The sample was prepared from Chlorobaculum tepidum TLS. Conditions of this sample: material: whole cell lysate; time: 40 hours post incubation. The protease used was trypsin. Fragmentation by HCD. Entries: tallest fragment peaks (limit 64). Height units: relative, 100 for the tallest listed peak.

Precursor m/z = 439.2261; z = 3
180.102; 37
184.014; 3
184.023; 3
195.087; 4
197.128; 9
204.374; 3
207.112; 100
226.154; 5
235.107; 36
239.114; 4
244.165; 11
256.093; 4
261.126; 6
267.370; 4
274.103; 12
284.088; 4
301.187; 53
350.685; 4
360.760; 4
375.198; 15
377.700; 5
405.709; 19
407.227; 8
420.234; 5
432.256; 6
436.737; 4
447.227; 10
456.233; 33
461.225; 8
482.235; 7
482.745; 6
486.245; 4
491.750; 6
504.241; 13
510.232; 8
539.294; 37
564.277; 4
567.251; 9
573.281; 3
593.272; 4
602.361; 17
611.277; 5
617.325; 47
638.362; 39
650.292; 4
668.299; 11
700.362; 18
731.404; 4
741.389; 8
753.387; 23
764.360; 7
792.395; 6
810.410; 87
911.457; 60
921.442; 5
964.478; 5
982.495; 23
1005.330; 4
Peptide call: GIYATGDVTHGPK
Conf.: secure
Other contenders: nothing close
Modifications: none
Precursor error: -0.3 ppm
Protein: Dihydrolipoamide dehydrogenase (lpd-2, Q8KB36)
Observed mass: 1314.656 Da
Stretches of unproven order: G1-I2, T9-H10, P12-K13
Peak annotations: 244.165 (y2), 301.187 (y3), 539.294 (y5), 638.362 (y6), 753.387 (y7), 810.410 (y8), 405.709 (y8 2+), 911.457 (y9), 456.233 (y9 2+), 982.495 (y10), 491.750 (y10 2+), 573.281 (y11 2+), 226.154 (y2-H2O), 420.234 (y4-H2O), 792.395 (y8-H2O), 447.227 (y9-H2O 2+), 964.478 (y10-H2O), 482.745 (y10-H2O 2+), 564.277 (y11-H2O 2+), 195.087 (internal HG), 207.112 (internal YA-CO), 235.107 (internal YA), 239.114 (internal TH), 256.093 (internal TGD-H2O), 274.103 (internal TGD)
Probable co-eluting peptide: LM[Oxidation]LEAER/2 at m/z 439.23, with 261.126 (b2), 375.198 (y3), 504.241 (y4), 617.325 (y5), 764.360 (y6)